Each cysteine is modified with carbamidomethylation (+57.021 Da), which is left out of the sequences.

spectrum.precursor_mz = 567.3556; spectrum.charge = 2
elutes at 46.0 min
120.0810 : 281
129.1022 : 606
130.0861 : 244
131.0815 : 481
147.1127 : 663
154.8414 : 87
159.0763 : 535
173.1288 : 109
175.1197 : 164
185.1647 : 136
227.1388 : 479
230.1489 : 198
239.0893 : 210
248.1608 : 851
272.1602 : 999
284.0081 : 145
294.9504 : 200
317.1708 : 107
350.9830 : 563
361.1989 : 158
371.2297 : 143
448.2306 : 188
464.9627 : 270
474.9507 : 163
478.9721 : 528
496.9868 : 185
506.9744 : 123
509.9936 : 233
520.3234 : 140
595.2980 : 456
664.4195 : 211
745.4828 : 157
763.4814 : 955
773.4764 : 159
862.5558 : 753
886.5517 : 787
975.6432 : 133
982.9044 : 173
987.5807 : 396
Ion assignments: y1 (147.1127), y2 (248.1608), y5 (664.4195), y6 (763.4814), y7 (862.5558), y8 (975.6432), b2 (159.0763), b3 (272.1602), b4 (371.2297), b7 (773.4764), b8 (886.5517), y1-H2O (129.1022), y1-NH3 (130.0861), y2-H2O (230.1489), y6-H2O (745.4828), a2 (131.0815), immonium F (120.0810)
Putative peptide: SALVVRFLTK (prob. 99%)
PTMs: none
Error: -0.2 ppm
Residues the ladder does not order: S1-A2, R6-F7

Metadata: The sample was taken from Homo sapiens. For digestion, trypsin was used. The peptide ions were fragmented by HCD.